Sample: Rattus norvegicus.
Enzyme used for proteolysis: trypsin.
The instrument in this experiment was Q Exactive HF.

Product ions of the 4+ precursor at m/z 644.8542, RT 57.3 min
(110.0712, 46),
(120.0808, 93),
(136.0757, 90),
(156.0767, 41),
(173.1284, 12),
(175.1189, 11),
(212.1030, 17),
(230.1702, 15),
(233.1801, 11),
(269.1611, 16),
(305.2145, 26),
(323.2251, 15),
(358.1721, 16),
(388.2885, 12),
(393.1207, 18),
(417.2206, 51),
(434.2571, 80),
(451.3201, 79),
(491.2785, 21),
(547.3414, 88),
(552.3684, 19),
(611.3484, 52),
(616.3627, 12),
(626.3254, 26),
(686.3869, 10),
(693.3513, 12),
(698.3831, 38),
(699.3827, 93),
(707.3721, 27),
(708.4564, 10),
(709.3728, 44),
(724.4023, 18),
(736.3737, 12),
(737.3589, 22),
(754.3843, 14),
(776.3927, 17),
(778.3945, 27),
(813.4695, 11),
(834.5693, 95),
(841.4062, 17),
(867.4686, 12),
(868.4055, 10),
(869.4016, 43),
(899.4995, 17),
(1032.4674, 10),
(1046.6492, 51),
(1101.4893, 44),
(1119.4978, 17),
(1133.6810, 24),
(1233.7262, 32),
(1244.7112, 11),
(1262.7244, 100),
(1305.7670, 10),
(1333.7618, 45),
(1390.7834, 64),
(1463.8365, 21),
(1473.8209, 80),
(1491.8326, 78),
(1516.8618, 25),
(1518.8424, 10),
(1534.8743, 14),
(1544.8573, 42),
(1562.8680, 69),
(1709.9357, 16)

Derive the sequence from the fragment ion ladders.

The precursor, m/z 644.8542 with charge state 4+, has neutral mass 2575.388 Da.

In the y series, reading runs from the C-terminus and begins at water plus a proton (19.018):
y1 156.0767: +137.0589 = H
y2 269.1611: +113.0844 = L/I
y(n) 626.3254: +357.1643 = an open gap
y(n) 754.3843: +128.0589 = Q
y(n) 867.4686: +113.0843 = L/I
Last y ion to whole peptide (MH+): 1708.93 = an open gap

b-ion series, N-terminus onward, starting at 1.007 (a proton):
b2 834.5693: +833.5620 = a gap consistent with K(+304.21) + P, after taking off the terminal +304.21
b4 1046.6492: +212.0799 = a gap consistent with D + P
b5 1133.6810: +87.0318 = S
b6 1262.7244: +129.0434 = E
b7 1333.7618: +71.0374 = A
b8 1390.7834: +57.0216 = G
b9 1491.8326: +101.0492 = T
b10 1562.8680: +71.0354 = A
b11 1709.9357: +147.0677 = F

Combined: <833.5620><212.0799>SEAGTAFLQ<357.1643>LH. These steps give only the mass of each gap. L = Leu or Ile.

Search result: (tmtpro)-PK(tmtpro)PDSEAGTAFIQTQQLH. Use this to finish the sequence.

Gap 833.5620 -> (tmtpro)-PK(tmtpro) (833.562)
Gap 212.0799 -> PD (212.080)
Gap 357.1643 -> TQQ (357.165)
Total: 2575.389 Da calculated, 2575.388 Da from the precursor.

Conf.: 99%
Fragment assignments: 110.0712 imm(H) | 120.0808 imm(F) | 156.0767 y1 | 269.1611 y2 | 305.2145 whole tag | 358.1721 internal-QTQ | 626.3254 y5 | 736.3737 y6-18 | 737.3589 y6-17 | 754.3843 y6 | 834.5693 b2 | 867.4686 y7 | 1046.6492 b4 | 1133.6810 b5 | 1244.7112 b6-18 | 1262.7244 b6 | 1305.7670 a7 | 1333.7618 b7 | 1390.7834 b8 | 1463.8365 a9 | 1473.8209 b9-18 | 1491.8326 b9 | 1534.8743 a10 | 1544.8573 b10-18 | 1562.8680 b10 | 1709.9357 b11